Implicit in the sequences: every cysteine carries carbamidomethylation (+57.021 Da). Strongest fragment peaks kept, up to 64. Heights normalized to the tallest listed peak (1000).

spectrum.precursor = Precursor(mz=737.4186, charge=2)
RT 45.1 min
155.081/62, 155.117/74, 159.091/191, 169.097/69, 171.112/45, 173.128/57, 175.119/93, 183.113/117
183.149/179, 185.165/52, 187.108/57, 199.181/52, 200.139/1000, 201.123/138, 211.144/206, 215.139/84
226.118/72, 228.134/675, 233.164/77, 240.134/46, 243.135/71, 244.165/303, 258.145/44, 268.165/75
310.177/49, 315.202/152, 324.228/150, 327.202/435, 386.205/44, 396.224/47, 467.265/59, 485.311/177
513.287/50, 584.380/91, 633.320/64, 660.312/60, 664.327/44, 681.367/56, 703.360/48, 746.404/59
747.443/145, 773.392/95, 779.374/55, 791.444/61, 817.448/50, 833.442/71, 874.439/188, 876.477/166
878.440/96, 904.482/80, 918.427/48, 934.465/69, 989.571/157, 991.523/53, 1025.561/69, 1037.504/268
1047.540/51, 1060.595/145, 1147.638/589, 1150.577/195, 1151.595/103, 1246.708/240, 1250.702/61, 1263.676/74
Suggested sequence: NLVSALEYVGLAPK
Confidence in the match: confident, 99%
Chemical formula: C68H112N16O20; Monoisotopic mass: 1472.8239 Da; Error: -0.8 ppm; Backbone bonds with an ion: 10 of 13; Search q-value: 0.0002; Neutral mass: 1472.823 Da; Order taken from the database: N1-L2, G10-L11, P13-K14
Identified fragments: 169.097 (internal AP), 171.112 (internal GL), 187.108 (internal VS), 200.139 (a2), 215.139 (internal LE-CO), 228.134 (b2), 240.134 (internal VSA-H2O), 243.135 (internal LE), 244.165 (y2), 258.145 (internal VSA), 310.177 (b3-NH3), 315.202 (y3), 327.202 (b3), 396.224 (b4-H2O), 467.265 (b5-H2O), 485.311 (y5), 584.380 (y6), 747.443 (y7), 876.477 (y8), 989.571 (y9), 1060.595 (y10), 1147.638 (y11), 1246.708 (y12)

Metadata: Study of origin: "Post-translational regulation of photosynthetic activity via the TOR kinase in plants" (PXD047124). The origin of the sample is Nicotiana benthamiana. Sample details: material: leaf; treatment: biotin labelling; time: 30 min; extract: streptavidin enrichment of biotinylated proteins. Protease: trypsin. Instrument: Q Exactive, HCD.